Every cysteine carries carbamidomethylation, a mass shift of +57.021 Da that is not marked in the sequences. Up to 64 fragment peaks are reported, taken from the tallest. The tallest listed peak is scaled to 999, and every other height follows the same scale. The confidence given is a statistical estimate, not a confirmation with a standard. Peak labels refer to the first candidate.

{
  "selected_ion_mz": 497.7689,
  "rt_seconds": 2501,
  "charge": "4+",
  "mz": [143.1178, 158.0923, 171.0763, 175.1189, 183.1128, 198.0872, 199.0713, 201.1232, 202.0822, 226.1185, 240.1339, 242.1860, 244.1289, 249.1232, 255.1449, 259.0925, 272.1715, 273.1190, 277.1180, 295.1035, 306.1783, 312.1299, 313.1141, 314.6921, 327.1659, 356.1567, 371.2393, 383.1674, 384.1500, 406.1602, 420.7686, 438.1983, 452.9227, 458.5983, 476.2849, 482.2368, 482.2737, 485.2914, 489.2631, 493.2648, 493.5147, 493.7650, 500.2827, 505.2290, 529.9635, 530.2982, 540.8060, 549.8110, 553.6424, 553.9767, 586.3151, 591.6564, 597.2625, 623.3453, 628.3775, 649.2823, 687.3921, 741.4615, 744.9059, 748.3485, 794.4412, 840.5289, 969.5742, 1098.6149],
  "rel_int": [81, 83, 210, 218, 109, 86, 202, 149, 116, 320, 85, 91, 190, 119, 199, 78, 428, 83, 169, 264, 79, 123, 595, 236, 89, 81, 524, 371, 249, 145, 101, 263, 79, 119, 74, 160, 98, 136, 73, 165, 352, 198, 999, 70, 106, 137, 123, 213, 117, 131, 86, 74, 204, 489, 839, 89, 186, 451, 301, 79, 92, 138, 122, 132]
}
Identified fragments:
175.1189 → y1
272.1715 → y2
371.2393 → y3
500.2827 → y4
628.3775 → y5
314.6921 → y5^2
741.4615 → y6
840.5289 → y7
420.7686 → y7^2
969.5742 → y8
485.2914 → y8^2
1098.6149 → y9
549.8110 → y9^2
623.3453 → y10^2
687.3921 → y11^2
458.5983 → y11^3
744.9059 → y12^2
794.4412 → y13^2
529.9635 → y13^3
553.6424 → y14^3
591.6564 → y15^3
158.0923 → y1-17
255.1449 → y2-17
482.2737 → y4-18
306.1783 → y5-17^2
476.2849 → y8-18^2
540.8060 → y9-18^2
198.0872 → b2-18
199.0713 → b2-17
312.1299 → b3-18
313.1141 → b3-17
383.1674 → b4-18
384.1500 → b4-17
482.2368 → b5-18
597.2625 → b6-18
493.2648 → prec-18^4
493.5147 → prec-17^4
202.0822 → internal-SN
242.1860 → internal-LK
244.1289 → internal-DK
249.1232 → internal-FE-28
259.0925 → internal-EE
273.1190 → internal-SNA
277.1180 → internal-FE
406.1602 → internal-FEE
505.2290 → internal-FEEV
493.7650 → prec-17^4+i
530.2982 → y13^3+i
553.9767 → y14^3+i
Candidates, best first:
1. QSNAVDKFEEVLKEVPR	0.99
Modifications: none | Elemental formula: C87H142N24O29 | Calculated monoisotopic mass: 1987.0375 Da | Error: +4.5 ppm | Share of listed intensity explained: 84% | Observed mass: 1987.046 Da | Residues whose order the peaks leave open: Q1-S2

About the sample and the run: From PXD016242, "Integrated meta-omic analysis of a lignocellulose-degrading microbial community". Recorded for this sample: organism: SEM1b microbial consortium (Ruminiclostridium thermocellum, Coprothermobacter proteolyticus, Methanothermobacter thermautotrophicus and others); material: cells from culture; medium: spruce cellulose medium; time: 23 h. The proteins underwent trypsin digestion. Fragmentation: HCD; instrument: Q Exactive.